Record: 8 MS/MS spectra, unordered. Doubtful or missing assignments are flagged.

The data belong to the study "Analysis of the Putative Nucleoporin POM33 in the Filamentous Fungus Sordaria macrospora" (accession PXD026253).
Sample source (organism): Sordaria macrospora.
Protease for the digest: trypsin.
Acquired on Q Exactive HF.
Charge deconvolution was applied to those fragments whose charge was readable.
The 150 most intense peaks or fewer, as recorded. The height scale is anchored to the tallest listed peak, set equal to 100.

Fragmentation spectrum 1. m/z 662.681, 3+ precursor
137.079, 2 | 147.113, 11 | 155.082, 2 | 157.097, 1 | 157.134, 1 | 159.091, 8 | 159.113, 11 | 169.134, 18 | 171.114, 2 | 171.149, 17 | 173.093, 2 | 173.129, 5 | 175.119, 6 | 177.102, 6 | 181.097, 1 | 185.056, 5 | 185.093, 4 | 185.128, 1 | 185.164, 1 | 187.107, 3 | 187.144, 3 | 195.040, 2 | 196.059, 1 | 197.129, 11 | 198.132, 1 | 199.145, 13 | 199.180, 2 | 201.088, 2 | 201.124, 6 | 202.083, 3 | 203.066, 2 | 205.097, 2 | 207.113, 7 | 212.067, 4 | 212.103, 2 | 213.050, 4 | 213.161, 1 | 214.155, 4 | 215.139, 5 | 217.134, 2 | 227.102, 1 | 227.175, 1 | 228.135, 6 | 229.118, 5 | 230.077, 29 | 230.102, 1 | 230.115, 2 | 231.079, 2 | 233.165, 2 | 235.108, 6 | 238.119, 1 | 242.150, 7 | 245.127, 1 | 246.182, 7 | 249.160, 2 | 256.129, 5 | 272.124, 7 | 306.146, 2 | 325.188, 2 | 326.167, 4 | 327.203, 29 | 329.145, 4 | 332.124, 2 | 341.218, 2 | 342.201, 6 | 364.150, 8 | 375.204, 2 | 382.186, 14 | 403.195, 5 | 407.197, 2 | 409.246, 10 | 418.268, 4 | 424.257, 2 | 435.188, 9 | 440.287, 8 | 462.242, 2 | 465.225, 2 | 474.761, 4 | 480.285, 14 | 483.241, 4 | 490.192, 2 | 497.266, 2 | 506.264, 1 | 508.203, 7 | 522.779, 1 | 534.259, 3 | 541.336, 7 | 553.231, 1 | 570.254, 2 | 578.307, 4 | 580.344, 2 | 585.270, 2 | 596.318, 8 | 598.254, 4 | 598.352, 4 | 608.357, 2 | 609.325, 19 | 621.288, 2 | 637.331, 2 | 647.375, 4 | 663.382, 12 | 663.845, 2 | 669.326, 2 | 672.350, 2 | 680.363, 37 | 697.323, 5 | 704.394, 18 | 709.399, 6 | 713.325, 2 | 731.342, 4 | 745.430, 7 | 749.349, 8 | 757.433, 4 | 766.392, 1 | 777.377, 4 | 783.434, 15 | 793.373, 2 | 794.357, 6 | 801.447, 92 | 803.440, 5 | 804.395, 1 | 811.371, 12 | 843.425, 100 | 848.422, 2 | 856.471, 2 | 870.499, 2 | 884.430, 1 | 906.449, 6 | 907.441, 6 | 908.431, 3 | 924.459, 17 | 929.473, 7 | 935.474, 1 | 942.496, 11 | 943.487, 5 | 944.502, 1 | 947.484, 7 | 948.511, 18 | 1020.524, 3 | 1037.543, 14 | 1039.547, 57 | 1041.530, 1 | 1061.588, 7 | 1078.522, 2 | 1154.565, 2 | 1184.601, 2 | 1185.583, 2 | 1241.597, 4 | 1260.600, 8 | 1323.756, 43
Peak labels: y1 +K 147.113, y2 +V 246.182, y3 +Y 409.246, y4 +A 480.285, y5 +E 609.325, y6 +A 680.363, y7 +Y 843.425, y8 +V 942.496, y9 +P 1039.547, y10 +D 1154.565, y11 +S 1241.597, b2 +VV 199.145, b3 +Q 327.203, b4 +L 440.287, b5 +T 541.336, b6 +G 598.352, b7 +F 745.430, b9 +SD 947.484, y17-NH3 2+ 935.474, b6-H2O 580.344, b9-H2O 929.473, a2 171.149, int. AEA 272.124, int. TGF 306.146, int. VQL 341.218, int. YAE 364.150, int. YAEA 435.188
Match: VVQLTGFSDPVYAEAYVK
Probability correct: 0.99
Alternatives: n/a
Source protein: Coatomer subunit beta (SMACR_07343, A0A8S8ZH61)
Order not fixed by the main ion series: none

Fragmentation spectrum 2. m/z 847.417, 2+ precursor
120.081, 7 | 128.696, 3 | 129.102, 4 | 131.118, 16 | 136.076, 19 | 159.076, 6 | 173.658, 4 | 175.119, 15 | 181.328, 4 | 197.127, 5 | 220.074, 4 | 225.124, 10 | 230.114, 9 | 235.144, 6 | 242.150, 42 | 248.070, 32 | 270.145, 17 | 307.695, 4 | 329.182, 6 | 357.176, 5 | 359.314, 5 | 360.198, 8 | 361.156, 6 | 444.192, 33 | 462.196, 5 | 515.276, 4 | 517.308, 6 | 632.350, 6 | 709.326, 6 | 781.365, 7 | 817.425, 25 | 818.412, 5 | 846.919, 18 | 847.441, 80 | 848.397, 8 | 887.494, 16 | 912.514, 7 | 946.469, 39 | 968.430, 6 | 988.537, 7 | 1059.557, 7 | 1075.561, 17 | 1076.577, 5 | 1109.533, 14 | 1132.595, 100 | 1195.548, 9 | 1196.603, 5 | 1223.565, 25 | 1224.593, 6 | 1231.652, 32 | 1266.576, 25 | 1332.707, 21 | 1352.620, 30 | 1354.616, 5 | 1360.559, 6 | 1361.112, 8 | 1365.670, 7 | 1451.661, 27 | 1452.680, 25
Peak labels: y1 +R 175.119, y3 +QG 360.198, y6 +YAD 709.326, y8 +C(cam)V 968.430, y10 +NI 1195.548, y11 +A 1266.576, y12 +V 1365.670, b2 +SA 159.076, b3 +A 230.114, b4 +V 329.182, imm(Y) 136.076
Match: SAAVVANIC(cam)VYADQGR
Probability correct: 0.98
Alternatives: n/a
Source protein: AMP-dependent synthetase/ligase domain-containing protein (SMACR_01764, A0A8S9A0U6)
Order not fixed by the main ion series: S1-A2, N7-I8, C9-V10, Y11-D13, Q14-G15

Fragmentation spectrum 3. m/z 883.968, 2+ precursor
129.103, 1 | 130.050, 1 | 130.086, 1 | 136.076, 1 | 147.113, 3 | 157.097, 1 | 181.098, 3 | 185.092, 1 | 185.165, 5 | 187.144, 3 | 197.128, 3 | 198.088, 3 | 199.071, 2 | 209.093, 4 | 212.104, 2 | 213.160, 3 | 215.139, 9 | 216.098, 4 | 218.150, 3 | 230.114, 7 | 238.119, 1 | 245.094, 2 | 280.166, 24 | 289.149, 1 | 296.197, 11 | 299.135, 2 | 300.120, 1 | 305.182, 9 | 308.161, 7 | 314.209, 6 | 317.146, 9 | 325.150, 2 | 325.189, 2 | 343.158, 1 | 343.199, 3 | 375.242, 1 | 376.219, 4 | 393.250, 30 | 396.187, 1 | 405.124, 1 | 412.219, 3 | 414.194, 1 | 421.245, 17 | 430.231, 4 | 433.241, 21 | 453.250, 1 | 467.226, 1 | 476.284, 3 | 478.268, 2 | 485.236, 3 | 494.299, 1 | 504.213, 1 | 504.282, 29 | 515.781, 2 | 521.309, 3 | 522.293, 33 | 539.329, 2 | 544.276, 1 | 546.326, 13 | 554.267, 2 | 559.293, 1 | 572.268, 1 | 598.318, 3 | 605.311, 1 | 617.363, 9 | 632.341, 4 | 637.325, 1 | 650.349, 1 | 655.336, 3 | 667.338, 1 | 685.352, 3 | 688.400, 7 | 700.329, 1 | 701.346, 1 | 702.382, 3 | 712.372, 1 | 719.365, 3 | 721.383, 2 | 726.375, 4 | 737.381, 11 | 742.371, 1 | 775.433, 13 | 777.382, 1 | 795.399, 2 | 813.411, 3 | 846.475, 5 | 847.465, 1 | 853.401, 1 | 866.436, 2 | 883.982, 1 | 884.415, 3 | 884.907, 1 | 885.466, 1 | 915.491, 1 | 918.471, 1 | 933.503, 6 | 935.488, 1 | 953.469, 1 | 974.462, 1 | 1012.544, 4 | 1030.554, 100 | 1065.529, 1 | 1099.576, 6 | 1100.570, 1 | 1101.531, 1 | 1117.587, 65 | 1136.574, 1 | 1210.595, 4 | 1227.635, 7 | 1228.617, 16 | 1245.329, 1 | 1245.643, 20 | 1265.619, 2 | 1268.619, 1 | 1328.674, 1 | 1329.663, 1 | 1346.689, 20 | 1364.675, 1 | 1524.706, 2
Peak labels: y4 522.293, y14 2+ 737.381, b6 650.349, b11 1117.587, b11 2+ 559.293, b12 +Q 1245.643, b6-H2O 632.341, b11-H2O 1099.576, b12-H2O 1227.635, b12-NH3 1228.617, imm(Y) 136.076, b11-H2O 13C 1100.570
Match: HRPSTAPGLEAQAYLR
Probability correct: 0.75
Alternatives: n/a

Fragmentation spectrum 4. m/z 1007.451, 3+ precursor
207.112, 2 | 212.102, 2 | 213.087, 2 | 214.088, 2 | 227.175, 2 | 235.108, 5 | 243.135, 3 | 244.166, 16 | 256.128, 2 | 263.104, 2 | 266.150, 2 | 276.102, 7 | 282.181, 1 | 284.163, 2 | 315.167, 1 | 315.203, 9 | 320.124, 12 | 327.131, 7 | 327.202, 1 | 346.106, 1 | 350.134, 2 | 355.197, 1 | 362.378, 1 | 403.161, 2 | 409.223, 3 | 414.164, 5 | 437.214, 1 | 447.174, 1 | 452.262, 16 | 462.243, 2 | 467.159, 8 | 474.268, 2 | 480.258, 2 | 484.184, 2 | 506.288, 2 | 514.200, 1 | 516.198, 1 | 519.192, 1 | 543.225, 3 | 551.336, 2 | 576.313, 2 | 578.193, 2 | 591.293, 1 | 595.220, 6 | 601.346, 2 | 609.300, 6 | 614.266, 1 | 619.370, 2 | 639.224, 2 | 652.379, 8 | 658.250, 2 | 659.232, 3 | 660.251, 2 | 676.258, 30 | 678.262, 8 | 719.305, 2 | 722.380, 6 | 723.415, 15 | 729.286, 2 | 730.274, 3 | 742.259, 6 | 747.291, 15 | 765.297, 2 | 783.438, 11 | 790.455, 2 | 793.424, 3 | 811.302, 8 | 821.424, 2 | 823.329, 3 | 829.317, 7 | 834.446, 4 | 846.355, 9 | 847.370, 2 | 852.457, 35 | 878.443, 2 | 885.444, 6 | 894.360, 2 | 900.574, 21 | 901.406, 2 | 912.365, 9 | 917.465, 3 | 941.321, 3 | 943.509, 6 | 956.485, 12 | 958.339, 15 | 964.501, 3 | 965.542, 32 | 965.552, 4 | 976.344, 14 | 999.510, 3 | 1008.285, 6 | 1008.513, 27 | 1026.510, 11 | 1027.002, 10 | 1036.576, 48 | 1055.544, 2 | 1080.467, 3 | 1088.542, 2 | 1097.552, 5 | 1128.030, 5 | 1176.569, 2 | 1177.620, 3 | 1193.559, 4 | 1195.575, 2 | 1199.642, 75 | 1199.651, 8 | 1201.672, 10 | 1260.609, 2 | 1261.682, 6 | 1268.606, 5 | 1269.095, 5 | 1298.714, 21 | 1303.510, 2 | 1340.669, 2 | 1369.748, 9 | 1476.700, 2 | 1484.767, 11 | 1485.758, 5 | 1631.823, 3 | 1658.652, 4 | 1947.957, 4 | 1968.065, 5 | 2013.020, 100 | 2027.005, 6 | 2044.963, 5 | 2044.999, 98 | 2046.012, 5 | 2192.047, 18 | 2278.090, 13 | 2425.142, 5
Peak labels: y2 +PK 244.166, y3 +A 315.203, y4 +H 452.262, y5 +V 551.336, y6 +T 652.379, y7 +A 723.415, y8 +E 852.457, y9 +I 965.542, y10 +A 1036.576, y11 +Y 1199.642, y12 +V 1298.714, y13 +A 1369.748, y14 +D 1484.767, y15 +F 1631.823, y18 +DNS 1947.957, y19 +P 2044.999, y20 +F 2192.047, b3 +GDF 320.124, b4 +M(ox) 467.159, b5 +Q 595.220, b6 +M(ox) 742.259, b8 +SF 976.344, y8-H2O 834.446, y9-H2O 2+ 474.268, y19-H2O 2027.005, y23-H2O 2+ 1268.606, b4-CH4SO 403.161, b5-NH3 578.193, b8-H2O 958.339, b15-CH4SO 1658.652, int. SF-CO 207.112, int. PD 213.087, int. SF 235.108, int. IE 243.135, int. DF 263.104, int. M(ox)Q 276.102, int. PDN 327.131, int. SFD 350.134, int. ATVH 409.223, int. PDNS 414.164, int. PDNSFD 676.258, y14 13C 1485.758, y19 13C 2046.012
Match: GDFM(ox)QM(ox)SFPDNSFDAVYAIEATVHAPK
Probability correct: 0.99
Alternatives: n/a
Source protein: Sterol 24-C-methyltransferase (SMACR_01214, A0A8S8ZPV5)
Order not fixed by the main ion series: G1-F3, D10-S12, P26-K27

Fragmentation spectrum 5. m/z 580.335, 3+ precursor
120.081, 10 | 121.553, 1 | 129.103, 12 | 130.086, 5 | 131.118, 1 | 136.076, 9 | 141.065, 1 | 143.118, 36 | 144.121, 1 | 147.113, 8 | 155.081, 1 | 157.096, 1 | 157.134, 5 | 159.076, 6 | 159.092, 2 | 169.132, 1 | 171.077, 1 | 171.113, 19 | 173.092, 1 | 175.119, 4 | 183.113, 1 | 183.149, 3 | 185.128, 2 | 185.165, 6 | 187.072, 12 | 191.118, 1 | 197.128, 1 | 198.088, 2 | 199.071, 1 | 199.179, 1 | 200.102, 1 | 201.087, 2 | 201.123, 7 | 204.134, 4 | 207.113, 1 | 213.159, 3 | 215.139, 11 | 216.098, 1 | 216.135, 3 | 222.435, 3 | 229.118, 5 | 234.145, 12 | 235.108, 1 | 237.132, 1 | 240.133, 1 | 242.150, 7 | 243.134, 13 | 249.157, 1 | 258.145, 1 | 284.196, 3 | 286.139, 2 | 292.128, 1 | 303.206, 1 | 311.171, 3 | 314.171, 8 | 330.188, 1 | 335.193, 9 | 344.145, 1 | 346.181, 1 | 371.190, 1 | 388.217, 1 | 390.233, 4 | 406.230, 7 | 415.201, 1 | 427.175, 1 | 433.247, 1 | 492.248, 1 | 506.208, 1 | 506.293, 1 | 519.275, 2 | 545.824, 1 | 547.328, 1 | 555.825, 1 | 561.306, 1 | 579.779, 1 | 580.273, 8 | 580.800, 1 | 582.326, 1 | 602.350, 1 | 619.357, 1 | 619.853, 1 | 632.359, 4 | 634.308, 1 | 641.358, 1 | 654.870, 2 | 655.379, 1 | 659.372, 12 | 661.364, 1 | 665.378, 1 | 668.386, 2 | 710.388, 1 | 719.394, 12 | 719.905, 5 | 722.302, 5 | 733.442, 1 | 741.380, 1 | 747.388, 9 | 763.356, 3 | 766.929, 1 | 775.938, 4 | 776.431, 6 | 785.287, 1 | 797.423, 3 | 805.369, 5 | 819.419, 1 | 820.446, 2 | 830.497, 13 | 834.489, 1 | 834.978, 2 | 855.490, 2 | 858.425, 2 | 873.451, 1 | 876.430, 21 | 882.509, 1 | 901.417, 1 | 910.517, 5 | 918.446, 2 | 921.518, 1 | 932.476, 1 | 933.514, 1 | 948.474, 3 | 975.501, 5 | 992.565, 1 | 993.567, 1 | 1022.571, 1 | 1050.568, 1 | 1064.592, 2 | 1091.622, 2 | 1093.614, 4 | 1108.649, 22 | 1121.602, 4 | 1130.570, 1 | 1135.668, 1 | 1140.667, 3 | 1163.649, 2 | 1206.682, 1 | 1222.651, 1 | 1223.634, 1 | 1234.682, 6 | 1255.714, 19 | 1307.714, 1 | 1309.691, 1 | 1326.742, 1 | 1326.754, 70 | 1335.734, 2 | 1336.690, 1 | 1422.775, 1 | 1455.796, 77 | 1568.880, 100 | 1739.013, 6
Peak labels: y1 +K 147.113, y2 +S 234.145, y3 +T 335.193, y4 +A 406.230, y7 +PGV 659.372, y7 2+ 330.188, y9 +PV 855.490, y11 +PR 1108.649, y12 +F 1255.714, y13 +A 1326.754, y14 +E 1455.796, y15 +I 1568.880, b2 +AV 171.113, b3 +I 284.196, y1-H2O 129.103, y1-NH3 130.086, y2-H2O 216.135, y4-H2O 388.217, y7-H2O 641.358, y11-NH3 1091.622, y11-H2O 2+ 545.824, y12-H2O 2+ 619.357, y12-NH3 2+ 619.853, y13-H2O 2+ 654.870, y14-H2O 2+ 719.394, y15-H2O 2+ 775.938, y15-NH3 2+ 776.431, b7-H2O 710.388, a2 143.118, int. PG 155.081, int. GV 157.096, int. PV-CO 169.132, int. AT 173.092, int. VI-CO 185.165, int. PV 197.128, int. EA 201.087, int. VI 213.159, int. IE-CO 215.139, int. IE 243.134, int. IEA 314.171, imm(F) 120.081, a2 13C 144.121
Match: AVIEAFPRPVPGVATSK
Probability correct: 0.99
Alternatives: n/a
Source protein: TATA-binding protein interacting (TIP20) domain-containing protein (SMACR_07972, A0A8S8ZMD9)
Order not fixed by the main ion series: A1-V2, P7-R8, P9-V10, P11-V13

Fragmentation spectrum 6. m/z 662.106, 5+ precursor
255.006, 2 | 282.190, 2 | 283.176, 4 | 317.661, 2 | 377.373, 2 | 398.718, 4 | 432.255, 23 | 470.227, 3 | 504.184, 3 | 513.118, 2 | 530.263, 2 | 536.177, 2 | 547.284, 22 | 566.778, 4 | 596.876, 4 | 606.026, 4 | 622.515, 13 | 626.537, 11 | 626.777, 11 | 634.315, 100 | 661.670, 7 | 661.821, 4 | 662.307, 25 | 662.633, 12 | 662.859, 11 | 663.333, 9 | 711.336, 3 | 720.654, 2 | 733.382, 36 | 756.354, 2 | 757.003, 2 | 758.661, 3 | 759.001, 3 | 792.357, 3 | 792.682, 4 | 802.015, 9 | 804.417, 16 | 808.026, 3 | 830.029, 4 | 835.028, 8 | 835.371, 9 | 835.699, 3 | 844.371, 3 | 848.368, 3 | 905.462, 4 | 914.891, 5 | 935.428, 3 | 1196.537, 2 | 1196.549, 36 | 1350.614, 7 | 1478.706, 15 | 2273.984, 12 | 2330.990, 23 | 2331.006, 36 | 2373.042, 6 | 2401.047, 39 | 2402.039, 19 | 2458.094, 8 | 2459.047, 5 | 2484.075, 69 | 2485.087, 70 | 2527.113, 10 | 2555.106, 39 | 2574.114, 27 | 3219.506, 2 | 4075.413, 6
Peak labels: y4 432.255, y5 +D 547.284, y6 +S 634.315, y6 2+ 317.661, y7 +V 733.382, y8 +A 804.417, y9 +T 905.462, y18 2+ 914.891, b9 2+ 470.227, b11 +QE 1196.549, b13 +PG 1350.614, b14 +K 1478.706, b21 2273.984, b21 3+ 758.661, b22 +G 2331.006, b24 3+ +AT 835.028, b25 +A 2574.114, y5-NH3 530.263, y15-H2O 2+ 756.354, int. PGK 283.176, b21 3+ 13C 759.001
Match: RVGGGM(ox)LHDQEPGKPSDEHDDGATAVSDSAVR
Probability correct: 0.90
Alternatives: n/a
Source protein: Band 7 domain-containing protein (SMACR_07504, A0A8S8ZGI3)
Order not fixed by the main ion series: R1-D9, Q10-E11, P12-G13, P15-D21, S29-R32

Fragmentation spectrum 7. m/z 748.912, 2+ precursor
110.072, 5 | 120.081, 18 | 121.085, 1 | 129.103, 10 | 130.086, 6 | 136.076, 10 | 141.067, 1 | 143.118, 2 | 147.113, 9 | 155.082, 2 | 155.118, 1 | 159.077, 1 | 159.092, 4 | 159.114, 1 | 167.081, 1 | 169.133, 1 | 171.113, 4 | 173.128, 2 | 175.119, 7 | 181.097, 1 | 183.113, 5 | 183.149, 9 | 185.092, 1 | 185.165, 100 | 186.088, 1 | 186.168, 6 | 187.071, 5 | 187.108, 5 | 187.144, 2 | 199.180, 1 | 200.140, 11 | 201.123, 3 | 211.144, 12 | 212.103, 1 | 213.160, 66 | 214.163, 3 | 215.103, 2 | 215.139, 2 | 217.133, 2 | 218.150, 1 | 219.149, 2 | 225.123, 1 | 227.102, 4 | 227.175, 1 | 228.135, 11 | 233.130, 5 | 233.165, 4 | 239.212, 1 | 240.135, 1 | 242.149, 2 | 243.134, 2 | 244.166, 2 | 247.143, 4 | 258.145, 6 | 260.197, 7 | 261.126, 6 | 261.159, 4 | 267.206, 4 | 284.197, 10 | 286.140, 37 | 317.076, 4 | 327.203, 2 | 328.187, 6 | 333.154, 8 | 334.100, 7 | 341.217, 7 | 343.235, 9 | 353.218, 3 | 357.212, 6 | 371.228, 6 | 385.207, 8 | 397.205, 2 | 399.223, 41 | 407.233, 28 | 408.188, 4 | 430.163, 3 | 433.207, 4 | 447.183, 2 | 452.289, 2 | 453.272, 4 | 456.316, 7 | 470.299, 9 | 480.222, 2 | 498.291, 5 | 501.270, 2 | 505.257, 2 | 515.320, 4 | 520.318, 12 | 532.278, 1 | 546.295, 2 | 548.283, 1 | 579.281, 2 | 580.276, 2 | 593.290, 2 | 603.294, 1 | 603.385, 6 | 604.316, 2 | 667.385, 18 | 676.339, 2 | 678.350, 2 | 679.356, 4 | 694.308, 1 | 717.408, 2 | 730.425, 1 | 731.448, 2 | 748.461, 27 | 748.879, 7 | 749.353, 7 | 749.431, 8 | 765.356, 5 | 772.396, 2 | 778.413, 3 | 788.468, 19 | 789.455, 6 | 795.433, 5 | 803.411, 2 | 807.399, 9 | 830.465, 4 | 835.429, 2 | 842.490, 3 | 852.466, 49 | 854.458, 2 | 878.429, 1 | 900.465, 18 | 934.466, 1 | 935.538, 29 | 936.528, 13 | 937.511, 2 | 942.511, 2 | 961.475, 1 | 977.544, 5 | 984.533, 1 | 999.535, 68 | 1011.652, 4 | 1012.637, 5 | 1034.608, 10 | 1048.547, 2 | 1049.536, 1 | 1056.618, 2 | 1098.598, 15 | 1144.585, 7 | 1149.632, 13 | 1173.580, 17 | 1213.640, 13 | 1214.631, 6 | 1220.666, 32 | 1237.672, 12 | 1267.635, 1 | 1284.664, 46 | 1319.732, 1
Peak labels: y1 +K 147.113, y2 +L 260.197, y3 +M(ox) 407.233, y4 +I 520.318, y5 +F 667.385, y7 +GQ 852.466, y8 +F 999.535, y9 +V 1098.598, y10 +D 1213.640, y11 +A 1284.664, b2 +LV 213.160, b3 +A 284.197, b4 +D 399.223, b5 +V 498.291, y1-H2O 129.103, y1-NH3 130.086, y3-CH4SO 343.235, y4-CH4SO 456.316, y5-CH4SO 603.385, y6-CH4SO 731.448, y6-NH3 778.413, y7-CH4SO 788.468, y8-CH4SO 935.538, y9-CH4SO 1034.608, y10-CH4SO 1149.632, y11-CH4SO 1220.666, y11-NH3 1267.635, y12-CH4SO 1319.732, a2 185.165, a4 371.228, a5 470.299, int. VA-CO 143.118, int. AD-CO 159.077, int. VA 171.113, int. GQ 186.088, int. AD 187.071, int. DV-CO 187.108, int. DV 215.103, int. VF-CO 219.149, int. IM(ox)-CO 233.130, int. FI-CO 233.165, int. VF 247.143, int. IM(ox) 261.126, int. FI 261.159, int. VAD 286.140, int. FGQ 333.154, int. VADV 385.207, int. ADVF 433.207, int. FGQF 480.222, imm(F) 120.081, imm(F) 13C 121.085, a2 13C 186.168, b2 13C 214.163
Match: LVADVFGQFIM(ox)LK
Probability correct: 0.99
Alternatives: n/a
Source protein: MEI5 protein (SMACR_08410, A0A8S8ZLR3)
Order not fixed by the main ion series: L1-V2, G7-Q8

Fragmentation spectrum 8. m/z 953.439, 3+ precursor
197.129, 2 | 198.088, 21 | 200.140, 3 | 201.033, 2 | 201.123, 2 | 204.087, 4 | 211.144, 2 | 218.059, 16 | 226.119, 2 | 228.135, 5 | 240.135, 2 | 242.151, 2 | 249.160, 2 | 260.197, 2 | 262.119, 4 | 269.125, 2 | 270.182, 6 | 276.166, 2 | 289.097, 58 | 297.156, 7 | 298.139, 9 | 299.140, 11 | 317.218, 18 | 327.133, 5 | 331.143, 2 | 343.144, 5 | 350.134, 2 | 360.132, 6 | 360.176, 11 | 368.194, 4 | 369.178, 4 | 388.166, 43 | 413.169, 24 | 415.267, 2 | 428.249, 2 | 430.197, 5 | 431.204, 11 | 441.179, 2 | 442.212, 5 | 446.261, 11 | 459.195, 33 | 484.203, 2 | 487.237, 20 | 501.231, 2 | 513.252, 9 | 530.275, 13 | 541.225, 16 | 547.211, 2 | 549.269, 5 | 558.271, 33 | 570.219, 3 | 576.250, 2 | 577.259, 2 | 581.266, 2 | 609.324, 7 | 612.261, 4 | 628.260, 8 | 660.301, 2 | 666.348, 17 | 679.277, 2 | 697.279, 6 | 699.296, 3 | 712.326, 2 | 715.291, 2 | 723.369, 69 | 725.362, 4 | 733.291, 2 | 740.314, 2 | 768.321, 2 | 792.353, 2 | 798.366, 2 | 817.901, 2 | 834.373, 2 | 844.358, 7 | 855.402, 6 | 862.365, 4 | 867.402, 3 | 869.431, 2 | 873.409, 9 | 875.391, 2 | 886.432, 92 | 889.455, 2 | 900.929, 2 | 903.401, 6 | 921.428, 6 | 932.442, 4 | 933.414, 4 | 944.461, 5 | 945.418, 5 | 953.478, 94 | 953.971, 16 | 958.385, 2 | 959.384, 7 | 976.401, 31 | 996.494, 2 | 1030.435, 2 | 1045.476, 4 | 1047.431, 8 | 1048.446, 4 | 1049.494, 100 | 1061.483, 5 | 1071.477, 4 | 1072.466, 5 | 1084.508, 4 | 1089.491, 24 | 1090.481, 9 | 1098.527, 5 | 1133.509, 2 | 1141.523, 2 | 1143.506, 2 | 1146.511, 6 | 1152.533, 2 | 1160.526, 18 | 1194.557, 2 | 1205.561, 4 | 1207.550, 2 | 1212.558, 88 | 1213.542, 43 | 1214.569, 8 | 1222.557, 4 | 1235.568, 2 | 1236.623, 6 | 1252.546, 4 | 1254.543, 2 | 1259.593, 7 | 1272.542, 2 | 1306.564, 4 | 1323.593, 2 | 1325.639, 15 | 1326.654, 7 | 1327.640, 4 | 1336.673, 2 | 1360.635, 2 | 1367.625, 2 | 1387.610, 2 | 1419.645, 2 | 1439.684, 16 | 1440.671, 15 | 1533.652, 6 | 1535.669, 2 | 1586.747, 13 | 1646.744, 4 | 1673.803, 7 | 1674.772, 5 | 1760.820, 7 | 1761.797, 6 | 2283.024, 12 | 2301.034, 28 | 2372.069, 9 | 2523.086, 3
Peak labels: y2 +LK 260.197, y3 +G 317.218, y4 +E 446.261, y5 +Y 609.324, y6 +G 666.348, y7 +G 723.369, y8 +Y 886.432, y9 +Y 1049.494, y10 +Y 1212.558, y11 +I 1325.639, y12 +N 1439.684, y13 +F 1586.747, y14 +S 1673.803, y15 +S 1760.820, y20 2301.034, y21 +A 2372.069, b2 +GC(cam) 218.059, b3 +A 289.097, b4 +V 388.166, b5 +V 487.237, b6 +A 558.271, b9 +PAE 855.402, b13 1272.542, b15 +FN 1533.652, b16 +I 1646.744, y4-H2O 428.249, y10-H2O 1194.557, y20-H2O 2283.024, b13-H2O 1254.543, a6 530.275, int. NI-CO 200.140, int. NI 228.135, int. APA 240.135, int. FN 262.119, int. AVV 270.182, int. PAE 298.139, int. YY-CO 299.140, int. YY 327.133, int. C(cam)AV 331.143, int. GYE 350.134, int. APAE 369.178, int. PAED 413.169, int. YYGG 441.179, int. PAEDQ 541.225, int. PAEDQS 628.260, y11 13C 1326.654
Match: GC(cam)AVVAPAEDQSSFNIYYYGGYEGLK
Probability correct: 0.99
Alternatives: n/a
Source protein: Uncharacterized protein (SMACR_09267, A0A8S8ZEP6)
Order not fixed by the main ion series: G1-C2, P7-E9, D10-Q11, L25-K26